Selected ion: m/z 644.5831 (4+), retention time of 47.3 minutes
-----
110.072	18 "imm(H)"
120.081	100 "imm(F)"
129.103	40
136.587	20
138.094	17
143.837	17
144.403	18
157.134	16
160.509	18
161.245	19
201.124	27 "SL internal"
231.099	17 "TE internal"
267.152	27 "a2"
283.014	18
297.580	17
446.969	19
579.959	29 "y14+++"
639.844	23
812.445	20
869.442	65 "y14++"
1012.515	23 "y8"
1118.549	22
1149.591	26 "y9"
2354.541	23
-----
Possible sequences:
  FFSLTEIPFTDKHIDDFIFSR, 60%
  another sequence or form, 40%

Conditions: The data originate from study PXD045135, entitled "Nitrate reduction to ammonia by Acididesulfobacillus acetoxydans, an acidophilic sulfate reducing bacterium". Sampled organism(s): Acididesulfobacillus acetoxydans. The sample: strain: DSM 29876; material: cells; medium: anoxic basal medium with glycerol and yeast extract; time: mid-exponential phase; treatment: nitrate as electron acceptor (20 mM nitrate). Digestion of the proteins employed trypsin. The instrument was Orbitrap Exploris 480, and the fragmentation method was HCD.